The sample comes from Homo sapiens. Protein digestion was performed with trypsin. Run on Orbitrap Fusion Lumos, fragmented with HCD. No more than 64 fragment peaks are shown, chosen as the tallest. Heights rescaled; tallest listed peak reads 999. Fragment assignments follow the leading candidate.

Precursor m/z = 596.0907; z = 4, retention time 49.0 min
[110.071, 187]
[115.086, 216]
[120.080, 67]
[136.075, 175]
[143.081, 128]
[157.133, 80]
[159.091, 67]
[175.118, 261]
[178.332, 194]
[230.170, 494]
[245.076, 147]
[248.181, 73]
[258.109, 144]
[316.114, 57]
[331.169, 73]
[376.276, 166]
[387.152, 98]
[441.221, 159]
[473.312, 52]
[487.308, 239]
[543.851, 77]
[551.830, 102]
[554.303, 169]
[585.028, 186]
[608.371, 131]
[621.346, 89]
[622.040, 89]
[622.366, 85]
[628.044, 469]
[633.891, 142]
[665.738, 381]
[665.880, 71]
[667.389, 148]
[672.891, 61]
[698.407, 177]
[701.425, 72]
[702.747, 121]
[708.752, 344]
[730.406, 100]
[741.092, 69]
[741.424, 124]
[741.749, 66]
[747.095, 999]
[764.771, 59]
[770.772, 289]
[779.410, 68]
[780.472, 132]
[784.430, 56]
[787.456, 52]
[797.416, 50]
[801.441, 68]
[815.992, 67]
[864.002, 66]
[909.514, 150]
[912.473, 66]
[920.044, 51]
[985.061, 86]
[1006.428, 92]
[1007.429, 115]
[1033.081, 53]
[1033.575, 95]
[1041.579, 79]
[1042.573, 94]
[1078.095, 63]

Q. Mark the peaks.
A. y1 175.118; y3 441.221; y4 554.303; y5 667.389; y6 780.472; y7 909.514; y8++ 633.891; y9++ 698.407; y10+++ 585.028; y11+++ 628.044; y12+++ 665.738; y13+++ 708.752; y14+++ 747.095; y15+++ 770.772; b2 143.081; b3 258.109; b4 387.152; b10++ 801.441; a2 115.086; internal-DE 245.076; internal-ADE 316.114; internal-EK[TMT6plex] 487.308; immonium H 110.071; intact tag 230.170

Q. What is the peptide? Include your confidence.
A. AADEIEK[TMT6plex]EK[TMT6plex]ELLIHER
Certainty: 99%

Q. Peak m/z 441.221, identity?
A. The peak at m/z 441.221 comes from y3, that is, the last 3 residues (HER), charge 1+.

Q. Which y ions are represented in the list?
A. y1, y3, y4, y5, y6, y7, y8, y9, y10, y11, y12, y13, y14 and y15.

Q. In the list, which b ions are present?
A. b2, b3, b4 and b10.